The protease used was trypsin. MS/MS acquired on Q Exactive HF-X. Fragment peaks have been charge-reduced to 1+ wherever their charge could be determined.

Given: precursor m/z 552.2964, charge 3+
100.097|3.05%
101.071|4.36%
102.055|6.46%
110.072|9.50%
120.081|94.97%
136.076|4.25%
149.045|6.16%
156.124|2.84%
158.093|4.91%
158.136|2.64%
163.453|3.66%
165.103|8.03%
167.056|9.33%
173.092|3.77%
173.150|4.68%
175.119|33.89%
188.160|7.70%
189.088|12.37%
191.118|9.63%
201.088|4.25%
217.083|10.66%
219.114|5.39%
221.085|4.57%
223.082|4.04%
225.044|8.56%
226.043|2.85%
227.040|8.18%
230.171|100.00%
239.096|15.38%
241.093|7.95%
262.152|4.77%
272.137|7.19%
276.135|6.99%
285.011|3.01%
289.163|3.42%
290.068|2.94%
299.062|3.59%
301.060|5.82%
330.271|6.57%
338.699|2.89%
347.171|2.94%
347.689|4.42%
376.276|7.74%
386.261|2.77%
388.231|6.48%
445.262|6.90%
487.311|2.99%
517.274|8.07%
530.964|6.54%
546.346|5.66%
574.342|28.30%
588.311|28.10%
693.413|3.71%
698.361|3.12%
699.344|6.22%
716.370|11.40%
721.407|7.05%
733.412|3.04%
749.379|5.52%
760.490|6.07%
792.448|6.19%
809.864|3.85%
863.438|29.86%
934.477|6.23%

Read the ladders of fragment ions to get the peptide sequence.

The neutral mass calculated from the precursor m/z 552.2964 and charge 3+ is 1653.867 Da.

Beginning at water plus a proton (19.018), read the y ions from the C-terminus:
y1 175.119: +156.101 = R
y2 289.163: +114.044 = N
y3 388.231: +99.068 = V
y4 517.274: +129.043 = E
y5 588.311: +71.037 = A
y6 716.370: +128.059 = Q
y7 863.438: +147.068 = F
y8 934.477: +71.039 = A
Subtract the last y ion from the whole peptide (MH+): 720.40 = a gap, left open

Series: b; read from: N-terminus; start: a proton (1.007):
b2 217.083: +216.076 = a gap that may be D + T, or E + S (this step gives no order)
b3 574.342: +357.259 = K(+229.16)
b4 721.407: +147.065 = F
b5 792.448: +71.041 = A

So far the sequence reads <216.076>K[TMT6plex]FAFQAEVNR, with masses in place of the unread parts.

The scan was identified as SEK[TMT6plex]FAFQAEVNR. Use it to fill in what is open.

SE weighs 216.075, for the gap of 216.076.
Whole peptide: calculated 1653.868 Da, measured 1653.867.

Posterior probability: 0.99
Fragment assignments: 175.119 y1; 289.163 y2; 388.231 y3; 517.274 y4; 588.311 y5; 716.370 y6; 863.438 y7; 934.477 y8; 217.083 b2; 574.342 b3; 721.407 b4; 792.448 b5; 158.093 y1-NH3; 272.137 y2-NH3; 698.361 y6-H2O; 699.344 y6-NH3; 189.088 a2; 546.346 a3; 693.413 a4; 173.092 int(AE-CO); 191.118 int(FA-CO); 201.088 int(AE); 219.114 int(FA); 276.135 int(FQ); 347.171 int(AFQ); 487.311 int(EK[TMT6plex]); 101.071 imm Q; 102.055 imm E; 120.081 imm F; 230.171 whole tag